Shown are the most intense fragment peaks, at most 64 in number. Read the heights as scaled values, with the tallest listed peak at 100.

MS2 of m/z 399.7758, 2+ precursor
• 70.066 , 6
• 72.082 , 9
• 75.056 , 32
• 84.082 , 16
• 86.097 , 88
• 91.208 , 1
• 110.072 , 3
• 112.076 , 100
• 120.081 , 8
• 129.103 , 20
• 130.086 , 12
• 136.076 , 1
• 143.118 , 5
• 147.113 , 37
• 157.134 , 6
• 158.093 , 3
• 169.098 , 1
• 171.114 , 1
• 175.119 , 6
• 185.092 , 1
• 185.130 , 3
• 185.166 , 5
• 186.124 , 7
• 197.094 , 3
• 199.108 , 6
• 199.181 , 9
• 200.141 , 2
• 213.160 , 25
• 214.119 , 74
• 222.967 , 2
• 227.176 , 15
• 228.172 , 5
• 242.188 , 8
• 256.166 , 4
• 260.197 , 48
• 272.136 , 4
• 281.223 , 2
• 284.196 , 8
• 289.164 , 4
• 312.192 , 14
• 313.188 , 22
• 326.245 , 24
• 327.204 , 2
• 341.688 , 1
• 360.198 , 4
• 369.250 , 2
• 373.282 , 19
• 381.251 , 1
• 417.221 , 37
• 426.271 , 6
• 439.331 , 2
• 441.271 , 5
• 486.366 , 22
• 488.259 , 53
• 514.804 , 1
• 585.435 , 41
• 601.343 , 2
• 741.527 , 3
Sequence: GK[+27.9949]VLILK
Certainty: moderate
Other contenders: [+27.9949]-GKVLILK [very weak]
Ion assignments (top candidate): 147.113 y1, 260.197 y2, 373.282 y3, 486.366 y4, 585.435 y5, 741.527 y6, 214.119 b2, 313.188 b3, 426.271 b4, 129.103 y1-H2O, 130.086 y1-NH3, 242.188 y2-H2O, 197.094 b2-NH3, 186.124 a2, 185.166 int(VL-CO), 199.181 int(LI-CO), 213.160 int(VL), 227.176 int(LI), 228.172 int(K[+27.9949]V-CO), 256.166 int(K[+27.9949]V), 326.245 int(VLI), 369.250 int(K[+27.9949]VL), 439.331 int(VLIL), 72.082 imm V, 84.082 imm K-NH3, 86.097 imm L/I

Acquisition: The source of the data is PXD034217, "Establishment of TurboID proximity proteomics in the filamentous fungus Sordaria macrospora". Species of origin: Sordaria macrospora. Recorded for this sample: material: mycelium; medium: Sordaria Westergaard's medium with 50 nM biotin and 40 mg/L arginine; time: 4 days growth; treatment: biotin boost 10 µM, 30 min; extract: biotin affinity purification (Strep-Tactin). The proteins underwent trypsin digestion. Run on Q Exactive HF. The software merged each recognised isotope cluster into one peak at charge 1.